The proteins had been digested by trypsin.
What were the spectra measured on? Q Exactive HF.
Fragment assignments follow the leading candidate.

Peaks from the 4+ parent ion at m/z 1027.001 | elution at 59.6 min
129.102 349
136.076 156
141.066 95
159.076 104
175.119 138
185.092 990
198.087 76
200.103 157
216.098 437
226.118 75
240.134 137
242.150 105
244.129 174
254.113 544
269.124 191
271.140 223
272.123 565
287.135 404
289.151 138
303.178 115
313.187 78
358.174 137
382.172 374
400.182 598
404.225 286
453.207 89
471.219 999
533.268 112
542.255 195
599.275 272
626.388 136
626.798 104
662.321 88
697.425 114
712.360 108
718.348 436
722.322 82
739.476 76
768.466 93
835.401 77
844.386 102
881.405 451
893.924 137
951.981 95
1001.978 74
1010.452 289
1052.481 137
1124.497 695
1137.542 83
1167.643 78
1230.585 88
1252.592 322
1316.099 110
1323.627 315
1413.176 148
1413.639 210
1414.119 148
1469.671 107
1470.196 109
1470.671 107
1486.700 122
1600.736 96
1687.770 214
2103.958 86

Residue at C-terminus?
The residue is arginine (R).

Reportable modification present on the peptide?
Yep: acetylation on the N-terminus.

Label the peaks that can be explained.
175.119 = y_1 +R; 303.178 = y_3 +GA; 404.225 = y_4 +T; 533.268 = y_5 +E; 718.348 = y_7 +GQ; 881.405 = y_8 +Y; 1010.452 = y_9 +E; 1124.497 = y_10 +N; 1252.592 = y_11 +K; 626.798 = y_11²⁺; 1323.627 = y_12 +A; 662.321 = y_12²⁺; 1486.700 = y_13 +Y; 1600.736 = y_14 +N; 1687.770 = y_15 +S; 844.386 = y_15²⁺; 893.924 = y_16²⁺ +V; 2103.958 = y_19 +TTD; 1052.481 = y_19²⁺; 1137.542 = y_21²⁺ +AV; 1316.099 = y_25²⁺; 1469.671 = y_28²⁺ +IGH; 185.092 = b_2 +[Acetyl]-AA; 272.123 = b_3 +S; 400.182 = b_4 +Q; 471.219 = b_5 +A; 542.255 = b_6 +A; 599.275 = b_7 +G; 712.360 = b_8 +L; 1167.643 = b_12; 951.981 = b_20²⁺; 254.113 = b_3-H2O; 382.172 = b_4-H2O; 453.207 = b_5-H2O; 244.129 = a_3; 141.066 = AS-H2O internal; 159.076 = AS internal; 198.087 = SQ-H2O internal; 200.103 = QA internal; 216.098 = SQ internal; 242.150 = AGL internal; 269.124 = ASQ-H2O internal; 271.140 = QAA internal; 287.135 = ASQ internal; 313.187 = AAGL internal; 358.174 = ASQA internal; 136.076 = imm Y

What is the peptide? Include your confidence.
[Acetyl]-AASQAAGLVEKVIGHGDNAAVTTDVSNYAKNEYGQETGAR - near certain, 99%

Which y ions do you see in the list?
y1, y3, y4, y5, y7, y8, y9, y10, y11, y12, y13, y14, y15, y16, y19, y21, y25 and y28.

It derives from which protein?
Zinc-type alcohol dehydrogenase-like protein C1198.01 (IFM46972_07995, A0A8H3PAK5, Aspergillus udagawae), residues 2 to 41 (not unique: other genes encoding it, 2).

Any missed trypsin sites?
The chain stayed uncut after K11 and K30, which makes 2.

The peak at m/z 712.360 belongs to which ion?
The identity of the m/z 712.360 peak is b_8: the first 8 residues (AASQAAGL), charge 1+.